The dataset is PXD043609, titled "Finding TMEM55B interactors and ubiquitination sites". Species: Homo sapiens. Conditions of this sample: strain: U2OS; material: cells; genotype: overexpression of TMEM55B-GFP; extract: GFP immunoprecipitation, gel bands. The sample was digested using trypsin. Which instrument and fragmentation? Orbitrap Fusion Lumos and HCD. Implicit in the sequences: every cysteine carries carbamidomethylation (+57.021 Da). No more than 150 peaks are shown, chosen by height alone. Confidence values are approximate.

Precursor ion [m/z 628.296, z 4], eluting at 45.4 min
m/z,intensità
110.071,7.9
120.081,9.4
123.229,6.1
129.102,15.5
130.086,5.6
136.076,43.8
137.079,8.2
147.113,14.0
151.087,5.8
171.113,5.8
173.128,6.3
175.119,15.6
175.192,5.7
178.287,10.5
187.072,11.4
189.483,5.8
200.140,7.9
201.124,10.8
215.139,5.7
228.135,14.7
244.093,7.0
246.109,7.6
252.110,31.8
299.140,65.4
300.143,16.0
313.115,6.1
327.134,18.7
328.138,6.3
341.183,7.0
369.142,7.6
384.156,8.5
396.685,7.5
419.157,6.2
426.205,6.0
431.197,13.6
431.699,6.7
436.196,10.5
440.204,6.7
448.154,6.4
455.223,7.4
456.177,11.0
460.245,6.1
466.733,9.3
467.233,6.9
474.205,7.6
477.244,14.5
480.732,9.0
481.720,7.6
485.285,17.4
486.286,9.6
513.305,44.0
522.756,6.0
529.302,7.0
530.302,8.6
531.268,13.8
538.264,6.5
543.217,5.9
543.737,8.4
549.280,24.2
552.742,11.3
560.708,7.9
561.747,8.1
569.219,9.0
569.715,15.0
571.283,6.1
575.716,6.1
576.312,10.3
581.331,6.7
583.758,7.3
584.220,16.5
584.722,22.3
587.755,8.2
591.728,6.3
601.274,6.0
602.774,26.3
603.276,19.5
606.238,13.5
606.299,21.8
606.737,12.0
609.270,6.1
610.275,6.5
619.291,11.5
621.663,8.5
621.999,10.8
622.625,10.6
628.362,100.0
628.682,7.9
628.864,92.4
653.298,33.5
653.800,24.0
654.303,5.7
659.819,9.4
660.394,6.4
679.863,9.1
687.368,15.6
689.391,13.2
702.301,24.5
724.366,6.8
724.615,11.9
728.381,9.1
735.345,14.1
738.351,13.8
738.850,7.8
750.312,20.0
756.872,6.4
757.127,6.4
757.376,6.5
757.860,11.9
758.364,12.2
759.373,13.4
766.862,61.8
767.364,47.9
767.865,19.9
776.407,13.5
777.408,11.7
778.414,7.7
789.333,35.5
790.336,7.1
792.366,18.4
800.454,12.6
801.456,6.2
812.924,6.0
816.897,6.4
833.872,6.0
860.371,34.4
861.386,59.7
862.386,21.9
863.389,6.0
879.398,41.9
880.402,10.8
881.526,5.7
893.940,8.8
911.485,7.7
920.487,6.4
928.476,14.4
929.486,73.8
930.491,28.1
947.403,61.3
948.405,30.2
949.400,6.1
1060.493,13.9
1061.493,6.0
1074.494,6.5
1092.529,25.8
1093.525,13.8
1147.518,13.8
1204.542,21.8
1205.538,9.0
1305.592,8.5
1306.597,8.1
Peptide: HNPSIGEGSVGGLTGSLSASGSHMDR (prob. 99%)
Explained intensity: 44%
Backbone bonds with an ion: 18 of 25
Protein match: E3 ubiquitin-protein ligase RNF19A (RNF19A, Q9NV58)
Position in protein: 499-524
Neutral mass: 2509.155 Da
Fragment matches:
- y1 +R, 175.119
- y6, 702.301
- y7 +S, 789.333
- y8 +A, 860.371
- y9 +S, 947.403
- y9^2, 474.205
- y10 +L, 1060.493
- y11 +S, 1147.518
- y12 +G, 1204.542
- y12^2, 602.774
- y13 +T, 1305.592
- y13^2, 653.298
- y15^2 +GL, 738.351
- y16^2 +G, 766.862
- b2 +HN, 252.110
- b4 +PS, 436.196
- b5 +I, 549.280
- b6 +G, 606.299
- b7 +E, 735.345
- b8 +G, 792.366
- b8^2, 396.685
- b9 +S, 879.398
- b9^2, 440.204
- y16-H2O^2, 757.860
- b5-H2O, 531.268
- b9-H2O, 861.386
- b9-H2O^2, 431.197
- b10-H2O^2, 480.732
- b12-H2O, 1074.494
- b18-H2O^2, 816.897
- IG internal, 171.113
- SI-CO internal, 173.128
- GE internal, 187.072
- SI internal, 201.124
- LT internal, 215.139
- GGL internal, 228.135
- GEG internal, 244.093
- TGS internal, 246.109
- imm. H, 110.071
- b9-H2O^2 isotope, 431.699
- y12^2 isotope, 603.276
- y13^2 isotope, 653.800
- y13^2 2nd isotope, 654.303
- y15^2 isotope, 738.850
- y16-H2O^2 isotope, 758.364
- y16^2 isotope, 767.364
- y16^2 2nd isotope, 767.865
- y7 isotope, 790.336
- b9-H2O isotope, 862.386
- b9-H2O 2nd isotope, 863.389
- b9 isotope, 880.402
- y9 isotope, 948.405
- y9 2nd isotope, 949.400
- y10 isotope, 1061.493
- y12 isotope, 1205.538
- y13 isotope, 1306.597